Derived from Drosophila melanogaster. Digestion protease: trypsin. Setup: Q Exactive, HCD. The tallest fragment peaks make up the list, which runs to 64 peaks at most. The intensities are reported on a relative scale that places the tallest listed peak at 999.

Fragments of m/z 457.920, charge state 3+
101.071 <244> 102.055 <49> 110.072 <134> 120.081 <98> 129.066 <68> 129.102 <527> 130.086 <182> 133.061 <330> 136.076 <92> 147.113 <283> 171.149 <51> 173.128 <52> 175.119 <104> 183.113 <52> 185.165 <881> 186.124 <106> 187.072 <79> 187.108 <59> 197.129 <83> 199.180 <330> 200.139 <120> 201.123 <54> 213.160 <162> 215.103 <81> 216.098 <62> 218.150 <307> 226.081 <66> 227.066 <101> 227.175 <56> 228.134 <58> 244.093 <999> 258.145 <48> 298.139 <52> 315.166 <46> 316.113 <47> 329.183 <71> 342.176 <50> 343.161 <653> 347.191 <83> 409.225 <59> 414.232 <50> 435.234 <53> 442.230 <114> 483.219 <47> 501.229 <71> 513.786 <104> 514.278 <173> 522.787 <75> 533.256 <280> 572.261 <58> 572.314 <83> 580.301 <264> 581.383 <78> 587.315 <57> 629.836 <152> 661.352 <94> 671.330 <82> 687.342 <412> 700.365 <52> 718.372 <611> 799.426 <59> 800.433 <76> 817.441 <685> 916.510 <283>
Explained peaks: {"Q immonium": 101.071, "E immonium": 102.055, "y1-H2O": 129.102, "y1-NH3": 130.086, "y1": 147.113, "a2": 185.165, "int(GK)": 186.124, "int(GE)": 187.072, "int(VD-CO)": 187.108, "y2-H2O": 200.139, "y2-NH3": 201.123, "b2": 213.160, "int(VD)": 215.103, "int(DQ-CO)": 216.098, "y2": 218.150, "int(QV)": 228.134, "int(DQ)": 244.093, "int(KGE)": 315.166, "int(GEE)": 316.113, "y3-H2O": 329.183, "int(VDQ)": 343.161, "y3": 347.191, "y8++": 409.225, "int(VDQV)": 442.230, "y10-H2O++": 513.786, "y10-NH3++": 514.278, "y10++": 522.787, "y5": 533.256, "y11++": 580.301, "y12++": 629.836, "y6": 661.352, "y7-H2O": 700.365, "y7": 718.372, "y8-H2O": 799.426, "y8": 817.441, "y9": 916.510}
Proposed sequence: IVDQVVGKGEEAK - near certain, 99%
Modifications: none
Monoisotopic mass: 1370.7405 Da
Intensity explained: 74%
Cleavages seen: 11 of 12
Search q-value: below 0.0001
Species: Drosophila melanogaster
Measured neutral mass: 1370.738 Da
Order taken from the database: G9-E10